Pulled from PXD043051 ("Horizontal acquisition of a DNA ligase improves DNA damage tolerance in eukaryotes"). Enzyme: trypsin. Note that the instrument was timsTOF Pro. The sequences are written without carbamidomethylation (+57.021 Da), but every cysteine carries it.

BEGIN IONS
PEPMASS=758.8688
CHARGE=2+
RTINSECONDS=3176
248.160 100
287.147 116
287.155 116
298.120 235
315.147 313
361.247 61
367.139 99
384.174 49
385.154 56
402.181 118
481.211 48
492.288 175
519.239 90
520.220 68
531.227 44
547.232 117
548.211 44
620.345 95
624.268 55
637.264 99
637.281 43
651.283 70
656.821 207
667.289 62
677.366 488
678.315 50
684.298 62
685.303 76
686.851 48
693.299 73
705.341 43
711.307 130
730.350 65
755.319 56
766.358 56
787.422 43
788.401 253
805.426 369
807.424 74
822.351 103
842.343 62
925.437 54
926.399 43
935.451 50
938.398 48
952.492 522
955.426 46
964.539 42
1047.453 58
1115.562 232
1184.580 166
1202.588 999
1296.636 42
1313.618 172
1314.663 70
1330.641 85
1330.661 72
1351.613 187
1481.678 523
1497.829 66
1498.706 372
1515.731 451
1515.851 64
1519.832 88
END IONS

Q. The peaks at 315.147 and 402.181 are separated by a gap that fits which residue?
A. With a residue mass of 87.032, serine (S) matches the gap of 87.034.

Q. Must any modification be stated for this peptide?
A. Modifications to report: none.

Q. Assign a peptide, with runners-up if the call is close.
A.
* WQSYFQGQMITK | very high, 99%

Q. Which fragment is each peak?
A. 248.160 = y2 | 361.247 = y3 | 492.288 = y4 | 620.345 = y5 | 677.366 = y6 | 805.426 = y7 | 952.492 = y8 | 1115.562 = y9 | 1202.588 = y10 | 1330.641 = y11 | 315.147 = b2 | 402.181 = b3 | 787.422 = y7-H2O | 788.401 = y7-NH3 | 935.451 = y8-NH3 | 1184.580 = y10-H2O | 1313.618 = y11-NH3 | 656.821 = y11-H2O²⁺ | 298.120 = b2-NH3 | 384.174 = b3-H2O | 385.154 = b3-NH3 | 547.232 = b4-H2O | 548.211 = b4-NH3 | 822.351 = b6-H2O | 287.147 = a2

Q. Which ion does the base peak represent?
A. The peak at m/z 1202.588 is y10: the last 10 residues (SYFQGQMITK), charge 1+.

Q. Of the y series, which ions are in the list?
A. y2, y3, y4, y5, y6, y7, y8, y9, y10 and y11.

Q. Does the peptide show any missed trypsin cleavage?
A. No site was missed.

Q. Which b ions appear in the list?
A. b2 and b3.